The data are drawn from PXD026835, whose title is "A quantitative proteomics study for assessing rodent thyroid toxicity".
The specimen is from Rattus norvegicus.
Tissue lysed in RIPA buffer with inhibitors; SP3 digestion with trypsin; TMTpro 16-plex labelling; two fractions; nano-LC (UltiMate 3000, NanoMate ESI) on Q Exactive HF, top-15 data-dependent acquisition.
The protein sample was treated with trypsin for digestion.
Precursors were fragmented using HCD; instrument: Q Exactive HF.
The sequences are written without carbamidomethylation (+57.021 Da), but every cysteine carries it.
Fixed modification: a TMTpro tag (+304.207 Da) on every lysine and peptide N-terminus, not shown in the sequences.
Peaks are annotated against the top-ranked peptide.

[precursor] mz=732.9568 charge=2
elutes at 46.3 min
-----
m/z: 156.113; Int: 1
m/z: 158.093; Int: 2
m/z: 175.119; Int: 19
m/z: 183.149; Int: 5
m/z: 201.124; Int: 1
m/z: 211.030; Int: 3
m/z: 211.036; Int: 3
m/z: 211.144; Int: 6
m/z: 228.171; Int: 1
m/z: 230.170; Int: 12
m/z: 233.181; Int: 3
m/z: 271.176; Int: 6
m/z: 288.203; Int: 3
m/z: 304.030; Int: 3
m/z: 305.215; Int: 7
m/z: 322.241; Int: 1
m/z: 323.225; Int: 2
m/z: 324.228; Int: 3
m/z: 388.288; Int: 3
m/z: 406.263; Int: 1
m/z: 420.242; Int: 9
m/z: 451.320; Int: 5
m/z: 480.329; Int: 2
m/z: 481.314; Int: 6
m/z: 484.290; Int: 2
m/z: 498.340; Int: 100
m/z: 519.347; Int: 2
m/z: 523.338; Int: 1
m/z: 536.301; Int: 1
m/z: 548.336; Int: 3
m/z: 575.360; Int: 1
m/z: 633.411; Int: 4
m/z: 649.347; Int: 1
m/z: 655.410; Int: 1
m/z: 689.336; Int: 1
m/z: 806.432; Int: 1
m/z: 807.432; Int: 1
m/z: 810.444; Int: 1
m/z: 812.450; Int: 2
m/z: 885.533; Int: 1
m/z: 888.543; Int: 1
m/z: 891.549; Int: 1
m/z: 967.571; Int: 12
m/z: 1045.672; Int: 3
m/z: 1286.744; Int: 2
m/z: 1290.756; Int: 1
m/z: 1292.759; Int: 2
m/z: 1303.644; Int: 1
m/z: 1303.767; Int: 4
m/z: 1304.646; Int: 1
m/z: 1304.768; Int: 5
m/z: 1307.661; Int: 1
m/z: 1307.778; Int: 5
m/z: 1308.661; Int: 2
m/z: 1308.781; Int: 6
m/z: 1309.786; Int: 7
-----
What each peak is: 175.12 (y1), 288.20 (y2), 498.34 (y4), 1045.67 (y6), 523.34 (y6++), 420.24 (b1), 967.57 (b3), 158.09 (y1-NH3), 271.18 (y2-NH3), 480.33 (y4-H2O), 481.31 (y4-NH3), 183.15 (internal PI-CO), 211.14 (internal PI), 324.23 (internal PIL), 548.34 (internal KD), 305.22 (cleaved tag)
Top candidate: DKDPILR (strong, 95%)
Precursor mass error: +2.3 ppm | Matched intensity: 65% | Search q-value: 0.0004 | Species: Rattus norvegicus | Measured neutral mass: 1463.899 Da | Residues whose order the peaks leave open: K2-D3, P4-I5